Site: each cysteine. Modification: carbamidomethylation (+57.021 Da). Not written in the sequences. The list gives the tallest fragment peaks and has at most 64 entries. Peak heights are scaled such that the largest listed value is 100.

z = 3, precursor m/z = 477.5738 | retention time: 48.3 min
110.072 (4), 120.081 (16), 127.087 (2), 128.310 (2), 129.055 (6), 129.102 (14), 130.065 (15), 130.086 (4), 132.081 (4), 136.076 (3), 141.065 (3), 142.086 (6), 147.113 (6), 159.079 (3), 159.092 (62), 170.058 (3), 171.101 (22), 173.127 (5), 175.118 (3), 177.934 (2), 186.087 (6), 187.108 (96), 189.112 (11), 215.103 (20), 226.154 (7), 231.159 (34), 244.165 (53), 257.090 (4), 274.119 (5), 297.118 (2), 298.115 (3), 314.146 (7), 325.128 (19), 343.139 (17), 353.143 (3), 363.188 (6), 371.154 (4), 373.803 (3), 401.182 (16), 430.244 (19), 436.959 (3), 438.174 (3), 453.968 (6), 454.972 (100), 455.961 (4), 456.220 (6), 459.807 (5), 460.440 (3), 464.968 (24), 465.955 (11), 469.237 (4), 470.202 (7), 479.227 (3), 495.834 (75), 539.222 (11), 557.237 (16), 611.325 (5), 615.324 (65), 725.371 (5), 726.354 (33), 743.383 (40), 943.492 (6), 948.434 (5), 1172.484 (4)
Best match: DVWSSIQGQWPK
Confidence: 0.99
Could also be: -
Modifications: none
Mass error: +0.4 ppm
Cleavages seen: 8 of 11
Species: Homo sapiens
Order not fixed by the main ion series: D1-V2, S5-I6, G8-Q9
Fragment matches:
110.072 4 unknown
120.081 16 unknown
127.087 2 unknown
128.310 2 unknown
129.055 6 unknown
129.102 14 y1-18
130.065 15 unknown
130.086 4 y1-17
132.081 4 unknown
136.076 3 unknown
141.065 3 unknown
142.086 6 unknown
147.113 6 y1
159.079 3 unknown
159.092 62 imm W
170.058 3 unknown
171.101 22 unknown
173.127 5 unknown
175.118 3 unknown
177.934 2 unknown
186.087 6 int. QG
187.108 96 a2
189.112 11 unknown
215.103 20 b2
226.154 7 y2-18
231.159 34 unknown
244.165 53 y2
257.090 4 unknown
274.119 5 int. WS
297.118 2 unknown
298.115 3 unknown
314.146 7 int. QGQ
325.128 19 unknown
343.139 17 unknown
353.143 3 unknown
363.188 6 unknown
371.154 4 unknown
373.803 3 unknown
401.182 16 b3
430.244 19 y3
436.959 3 unknown
438.174 3 unknown
453.968 6 unknown
454.972 100 unknown
455.961 4 unknown
456.220 6 unknown
459.807 5 unknown
460.440 3 unknown
464.968 24 unknown
465.955 11 unknown
469.237 4 unknown
470.202 7 b4-18
479.227 3 unknown
495.834 75 unknown
539.222 11 unknown
557.237 16 b5-18
611.325 5 unknown
615.324 65 y5
725.371 5 unknown
726.354 33 y6-17
743.383 40 y6
943.492 6 y8
948.434 5 unknown
1172.484 4 unknown

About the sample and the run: The sample was taken from Homo sapiens. The digesting enzyme was trypsin. Fragmentation: HCD.